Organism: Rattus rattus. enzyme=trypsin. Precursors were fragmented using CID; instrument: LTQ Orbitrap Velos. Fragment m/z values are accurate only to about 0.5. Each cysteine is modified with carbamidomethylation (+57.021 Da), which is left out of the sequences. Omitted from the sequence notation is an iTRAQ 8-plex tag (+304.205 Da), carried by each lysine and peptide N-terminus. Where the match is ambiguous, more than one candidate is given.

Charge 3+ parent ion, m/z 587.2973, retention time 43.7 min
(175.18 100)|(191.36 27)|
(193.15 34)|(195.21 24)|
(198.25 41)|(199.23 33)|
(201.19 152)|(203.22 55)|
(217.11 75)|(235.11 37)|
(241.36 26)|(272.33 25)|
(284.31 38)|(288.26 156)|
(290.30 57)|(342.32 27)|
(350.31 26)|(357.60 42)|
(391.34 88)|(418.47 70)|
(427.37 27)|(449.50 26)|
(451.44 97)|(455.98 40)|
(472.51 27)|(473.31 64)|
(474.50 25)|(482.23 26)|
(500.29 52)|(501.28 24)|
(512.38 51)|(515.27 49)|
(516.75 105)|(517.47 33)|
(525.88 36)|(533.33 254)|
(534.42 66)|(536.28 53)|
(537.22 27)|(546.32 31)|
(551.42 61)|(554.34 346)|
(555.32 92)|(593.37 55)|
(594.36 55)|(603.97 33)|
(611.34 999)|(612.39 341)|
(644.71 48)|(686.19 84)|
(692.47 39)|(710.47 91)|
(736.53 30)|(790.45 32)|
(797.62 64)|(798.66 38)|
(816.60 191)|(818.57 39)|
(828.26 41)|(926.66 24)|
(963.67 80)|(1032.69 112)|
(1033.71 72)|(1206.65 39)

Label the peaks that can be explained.
- 175.18: y1
- 272.33: y2-H2O
- 290.30: y2
- 391.34: y3
- 418.47: b1
- 525.88: b7 2+
- 533.33: b2
- 534.42: b2 isotope
- 554.34: y4
- 555.32: y4 isotope
- 593.37: y5-H2O
- 594.36: y5-NH3
- 603.97: b9 2+
- 611.34: y5
- 612.39: y5 isotope
- 692.47: y6-H2O
- 710.47: y6
- 797.62: y7
- 816.60: b5
- 963.67: b6
- 1032.69: b7-H2O
- 1033.71: b7-H2O isotope

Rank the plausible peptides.
LDPADFSVGYTDR
P(correct): 99%
Runners-up: none

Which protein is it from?
Leukocyte receptor cluster member 9 (Leng9, A0A8I5ZW03, Rattus norvegicus), residues 70 to 82.

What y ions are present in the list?
y1, y2, y3, y4, y5, y6 and y7.